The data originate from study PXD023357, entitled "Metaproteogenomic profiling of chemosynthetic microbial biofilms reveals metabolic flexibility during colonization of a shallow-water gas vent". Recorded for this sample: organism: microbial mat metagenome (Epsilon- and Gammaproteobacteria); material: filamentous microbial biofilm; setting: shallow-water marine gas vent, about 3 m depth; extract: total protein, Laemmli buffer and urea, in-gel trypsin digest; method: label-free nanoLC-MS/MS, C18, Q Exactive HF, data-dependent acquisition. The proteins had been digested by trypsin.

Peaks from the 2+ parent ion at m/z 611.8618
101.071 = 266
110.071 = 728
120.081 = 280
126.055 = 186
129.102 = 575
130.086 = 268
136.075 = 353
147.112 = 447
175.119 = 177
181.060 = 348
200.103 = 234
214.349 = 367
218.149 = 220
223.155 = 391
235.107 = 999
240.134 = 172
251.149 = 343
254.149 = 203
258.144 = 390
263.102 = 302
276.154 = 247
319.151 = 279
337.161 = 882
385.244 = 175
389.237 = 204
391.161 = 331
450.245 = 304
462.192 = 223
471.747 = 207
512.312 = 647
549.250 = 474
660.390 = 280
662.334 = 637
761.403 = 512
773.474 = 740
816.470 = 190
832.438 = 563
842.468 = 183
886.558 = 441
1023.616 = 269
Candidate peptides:
* AQHIIGTLIEK, confident
Modified residues: none | Formula: C55H95N15O16 | Precursor mass error: +0.8 ppm | Intensity explained: 55% | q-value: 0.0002 | Precursor neutral mass: 1221.709 Da
Ion assignments: immonium Q at 101.071, immonium H at 110.071, y1-H2O at 129.102, y1-NH3 at 130.086, y1 at 147.112, b2 at 200.103, HI-CO internal at 223.155, HI internal at 251.149, y2-H2O at 258.144, y2 at 276.154, b3-H2O at 319.151, b3 at 337.161, IIGT internal at 385.244, y3 at 389.237, b4 at 450.245, y9²⁺ at 512.312, y6 at 660.390, y7 at 773.474, b8-H2O at 816.470, y8 at 886.558, y9 at 1023.616